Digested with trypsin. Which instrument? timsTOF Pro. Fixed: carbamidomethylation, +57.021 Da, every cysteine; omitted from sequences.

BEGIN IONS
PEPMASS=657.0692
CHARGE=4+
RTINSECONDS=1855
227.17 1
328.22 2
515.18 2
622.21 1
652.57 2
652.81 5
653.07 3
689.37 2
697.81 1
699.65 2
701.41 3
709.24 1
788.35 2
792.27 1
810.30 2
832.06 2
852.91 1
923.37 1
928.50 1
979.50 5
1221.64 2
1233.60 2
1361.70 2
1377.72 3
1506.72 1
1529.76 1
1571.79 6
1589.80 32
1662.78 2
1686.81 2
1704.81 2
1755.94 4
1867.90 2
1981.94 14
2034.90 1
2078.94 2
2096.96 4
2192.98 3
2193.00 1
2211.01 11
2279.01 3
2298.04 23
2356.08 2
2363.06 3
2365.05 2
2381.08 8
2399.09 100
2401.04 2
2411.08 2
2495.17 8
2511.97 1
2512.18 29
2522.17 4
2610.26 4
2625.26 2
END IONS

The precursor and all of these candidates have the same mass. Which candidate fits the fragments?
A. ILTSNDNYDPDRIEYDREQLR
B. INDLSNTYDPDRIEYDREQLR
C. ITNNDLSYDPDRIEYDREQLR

A

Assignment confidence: 0.99
Fragment matches: 701.41 is y5, 979.50 is y7 +YD, 1221.64 is y9 +IE, 1377.72 is y10 +R, 689.37 is y10(2+), 1589.80 is y12 +PD, 1704.81 is y13 +D, 852.91 is y13(2+), 1867.90 is y14 +Y, 1981.94 is y15 +N, 2096.96 is y16 +D, 699.65 is y16(3+), 2211.01 is y17 +N, 2298.04 is y18 +S, 2399.09 is y19 +T, 2512.18 is y20 +L, 227.17 is b2 +IL, 328.22 is b3 +T, 1571.79 is y12-18, 1686.81 is y13-18, 2078.94 is y16-18, 2193.00 is y17-18, 2381.08 is y19-18, 2495.17 is y20-17, 2192.98 is b18-17, 652.57 is prec-18(4+), 652.81 is prec-17(4+), 2625.26 is prec, 653.07 is prec-17(4+) M+1